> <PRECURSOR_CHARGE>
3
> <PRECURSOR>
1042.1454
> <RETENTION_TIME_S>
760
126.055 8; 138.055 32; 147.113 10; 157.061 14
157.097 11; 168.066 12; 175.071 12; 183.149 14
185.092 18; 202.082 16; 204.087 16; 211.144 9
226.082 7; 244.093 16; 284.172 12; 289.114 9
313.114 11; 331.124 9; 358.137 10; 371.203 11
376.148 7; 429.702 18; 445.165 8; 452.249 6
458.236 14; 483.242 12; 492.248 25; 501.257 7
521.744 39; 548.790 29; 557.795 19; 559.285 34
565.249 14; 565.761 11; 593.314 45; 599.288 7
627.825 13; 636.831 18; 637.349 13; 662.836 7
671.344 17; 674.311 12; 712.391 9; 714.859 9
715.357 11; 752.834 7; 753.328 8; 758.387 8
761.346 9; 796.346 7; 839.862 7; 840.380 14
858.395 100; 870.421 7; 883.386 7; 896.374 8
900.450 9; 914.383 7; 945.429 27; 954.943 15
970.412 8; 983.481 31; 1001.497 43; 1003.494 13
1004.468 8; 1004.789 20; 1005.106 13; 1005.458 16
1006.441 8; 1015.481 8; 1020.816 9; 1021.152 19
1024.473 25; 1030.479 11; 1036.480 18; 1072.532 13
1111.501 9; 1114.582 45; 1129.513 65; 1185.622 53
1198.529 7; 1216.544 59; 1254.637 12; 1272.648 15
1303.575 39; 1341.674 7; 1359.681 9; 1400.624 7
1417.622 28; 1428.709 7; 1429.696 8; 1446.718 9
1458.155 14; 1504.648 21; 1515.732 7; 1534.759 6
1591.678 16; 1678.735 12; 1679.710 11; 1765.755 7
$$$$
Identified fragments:
* 147.113 = y1 +K
* 284.172 = y2 +H
* 371.203 = y3 +S
* 458.236 = y4 +S
* 559.285 = y5 +T
* 674.311 = y6 +D
* 761.346 = y7 +S
* 858.395 = y8 +P
* 429.702 = y8++
* 945.429 = y9 +S
* 521.744 = y10++ +P
* 1129.513 = y11 +S
* 1216.544 = y12 +S
* 1303.575 = y13 +S
* 1417.622 = y14 +N
* 1504.648 = y15 +S
* 752.834 = y15++
* 1591.678 = y16 +S
* 796.346 = y16++
* 839.862 = y17++ +S
* 1765.755 = y18 +S
* 883.386 = y18++
* 970.412 = y20++ +SS
* 211.144 = b2 +LP
* 452.249 = b5 +GPS
* 900.450 = b9
* 1001.497 = b10 +T
* 1114.582 = b11 +L
* 1185.622 = b12 +A
* 1272.648 = b13 +S
* 1359.681 = b14 +S
* 1446.718 = b15 +S
* 840.380 = y8-H2O
* 1024.473 = y10-H2O
* 1111.501 = y11-H2O
* 1198.529 = y12-H2O
* 983.481 = b10-H2O
* 1254.637 = b13-H2O
* 1341.674 = b14-H2O
* 1428.709 = b15-H2O
* 1515.732 = b16-H2O
* 183.149 = a2
* 1020.816 = precursor-CH4SO+++
* 1036.480 = precursor-NH3+++
* 157.061 = internal SS-H2O
* 157.097 = internal PS-CO
* 175.071 = internal SS
* 185.092 = internal PS
* 202.082 = internal SN
* 289.114 = internal SSN
* 376.148 = internal SSSN
* 599.288 = internal PGPSLM[+15.9949]
* 1021.152 = precursor-CH4SO+++ isotope
Call: LPGPSLM[+15.9949]STTLASSSSSSNSSSPSPSDTSSHK (likely, 70%); or PLGPSLM[+15.9949]STTLASSSSSSNSSSPSPSDTSSHK (long shot, 30%)
Neutral mass: 3123.414 Da

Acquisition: Single run from the rat cardiomyoblast cell line H9c2, labelled GA. The digestion used trypsin. The method of fragmentation was HCD.